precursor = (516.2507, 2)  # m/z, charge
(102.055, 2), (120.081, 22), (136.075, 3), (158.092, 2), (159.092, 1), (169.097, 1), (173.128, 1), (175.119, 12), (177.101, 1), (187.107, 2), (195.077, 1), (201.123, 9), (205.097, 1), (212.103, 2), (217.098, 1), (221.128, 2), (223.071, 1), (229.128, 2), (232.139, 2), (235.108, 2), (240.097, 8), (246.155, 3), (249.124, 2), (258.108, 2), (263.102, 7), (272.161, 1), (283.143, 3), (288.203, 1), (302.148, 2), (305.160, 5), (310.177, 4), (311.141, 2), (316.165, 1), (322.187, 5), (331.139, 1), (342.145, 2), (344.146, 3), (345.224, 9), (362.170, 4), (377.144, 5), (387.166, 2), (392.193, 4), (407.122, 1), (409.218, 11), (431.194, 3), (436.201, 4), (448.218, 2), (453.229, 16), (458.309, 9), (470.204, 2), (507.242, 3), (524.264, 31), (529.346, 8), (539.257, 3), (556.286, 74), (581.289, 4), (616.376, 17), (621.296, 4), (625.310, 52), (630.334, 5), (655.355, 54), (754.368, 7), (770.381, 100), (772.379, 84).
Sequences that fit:
#1 GGFDVFYAR | 99%
Mods: none; Molecular formula: C49H66N12O13; Matched intensity: 50%; Cleavages seen: 6 of 8; Measured neutral mass: 1030.487 Da
Fragment annotation:
| m/z | ion |
|---|---|
| 770.381 | y6 |
| 556.286 | y4 |
| 655.355 | y5 |
| 120.081 | imm F |
| 175.119 | y1 |
| 409.218 | y3 |
| 263.102 | internal-FD |
| 377.144 | b4 |
| 392.193 | y3-NH3 |
| 362.170 | internal-FDV |
| 539.257 | y4-NH3 |
| 283.143 | internal-FY-CO |
| 246.155 | y2 |
| 136.075 | imm Y |
| 507.242 | parent-H2O(2+) |
| 158.092 | y1-NH3 |
| 311.141 | internal-FY |
| 235.108 | internal-YA |
| 229.128 | y2-NH3 |
| 177.101 | internal-GF-CO |
| 205.097 | internal-GF |

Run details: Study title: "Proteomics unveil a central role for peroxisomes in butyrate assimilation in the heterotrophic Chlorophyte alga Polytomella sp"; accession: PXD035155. Species sampled: Polytomella sp. SAG 198.80. The sample: strain: SAG 198.80; material: cells; medium: HBP medium with butyrate (1 gC/L); time: exponential growth phase. The peptides come from proteins digested with trypsin. The experiment used Q Exactive HF as its mass spectrometer.